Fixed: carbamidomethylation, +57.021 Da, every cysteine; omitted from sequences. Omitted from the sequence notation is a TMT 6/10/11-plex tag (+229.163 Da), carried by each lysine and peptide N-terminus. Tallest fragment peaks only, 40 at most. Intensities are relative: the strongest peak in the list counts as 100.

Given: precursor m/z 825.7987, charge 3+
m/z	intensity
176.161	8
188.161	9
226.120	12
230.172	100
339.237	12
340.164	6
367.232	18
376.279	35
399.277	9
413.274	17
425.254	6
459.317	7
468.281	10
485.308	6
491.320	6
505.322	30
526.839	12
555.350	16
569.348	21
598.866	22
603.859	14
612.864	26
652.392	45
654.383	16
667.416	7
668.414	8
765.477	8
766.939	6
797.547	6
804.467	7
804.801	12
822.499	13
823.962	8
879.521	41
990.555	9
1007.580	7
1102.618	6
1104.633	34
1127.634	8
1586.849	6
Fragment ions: y1 +K = 376.279, y2 +E = 505.322, y3 +F = 652.392, y4 +I = 765.477, y5 +G = 822.499, y6 +G = 879.521, y7 +Q = 1007.580, y8 +P = 1104.633, b1 +H = 367.232, b2 +T = 468.281, b3^2+ +K = 413.274, b6^2+ +PSQ = 569.348, b7^2+ +S = 612.864, y7-17 = 990.555, y13-64 = 1586.849, b7-18^2+ = 603.859, a1 = 339.237, a3 = 797.547, prec-64^3+ = 804.467, int(PQ) = 226.120, int(PQGG) = 340.164, int(TK) = 459.317, tag ion = 230.172, prec-64^3+ isotope = 804.801
Hits: {"HTKPSQSM(+15.99)PQGGIFEK": "99%"}
Modified residues: oxidation on M8; Mass error: +7.4 ppm; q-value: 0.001; Species: Desulfitobacterium hafniense; Stretches of unproven order: P4-Q6

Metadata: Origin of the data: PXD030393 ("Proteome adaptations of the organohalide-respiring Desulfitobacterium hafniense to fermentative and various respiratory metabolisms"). Origin (species): Desulfitobacterium hafniense DCB-2. The protease here was trypsin. How were the spectra acquired? On Orbitrap Fusion Lumos, using HCD.